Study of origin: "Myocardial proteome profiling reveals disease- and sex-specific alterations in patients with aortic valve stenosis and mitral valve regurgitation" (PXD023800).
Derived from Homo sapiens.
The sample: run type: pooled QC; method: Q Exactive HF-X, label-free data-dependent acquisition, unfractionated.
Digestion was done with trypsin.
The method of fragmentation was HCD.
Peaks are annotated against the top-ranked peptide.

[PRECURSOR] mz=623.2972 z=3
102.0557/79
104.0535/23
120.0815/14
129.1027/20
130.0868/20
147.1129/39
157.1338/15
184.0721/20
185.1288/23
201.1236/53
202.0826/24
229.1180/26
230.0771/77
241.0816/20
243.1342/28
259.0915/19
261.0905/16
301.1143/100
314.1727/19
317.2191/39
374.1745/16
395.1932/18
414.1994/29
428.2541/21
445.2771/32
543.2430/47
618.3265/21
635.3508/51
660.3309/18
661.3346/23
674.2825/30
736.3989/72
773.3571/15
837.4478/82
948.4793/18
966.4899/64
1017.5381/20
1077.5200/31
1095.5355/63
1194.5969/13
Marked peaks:
y1	147.1129
y3	317.2191
y4	445.2771
y5	635.3508
y6	736.3989
y7	837.4478
y8	966.4899
y9	1095.5355
y10	1194.5969
b2	230.0771
b3	301.1143
b4	414.1994
b5	543.2430
b6	674.2825
b7	773.3571
y1-H2O	129.1027
y1-NH3	130.0868
y4-NH3	428.2541
y5-NH3	618.3265
y8-H2O	948.4793
y9-H2O	1077.5200
a2	202.0826
AL-CO internal	157.1338
AL internal	185.1288
VE-CO internal	201.1236
VE internal	229.1180
EE-H2O internal	241.0816
LE internal	243.1342
EE internal	259.0915
EM internal	261.0905
ALE internal	314.1727
LEM internal	374.1745
imm(E)	102.0557
imm(M)	104.0535
Best hit: NDALEMVEETTW[+3.9949]QGLK
Certainty: strong
Modified residues: oxidation to kynurenine on W12 | Calculated monoisotopic mass: 1866.8669 Da | Precursor mass error: +1.5 ppm | Backbone bonds with an ion: 13 of 15 | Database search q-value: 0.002 | Protein: Very long-chain specific acyl-CoA dehydrogenase, mitochondrial (ACADVL, P49748) | Organism: Homo sapiens | Residues whose order the peaks leave open: N1-D2, G14-L15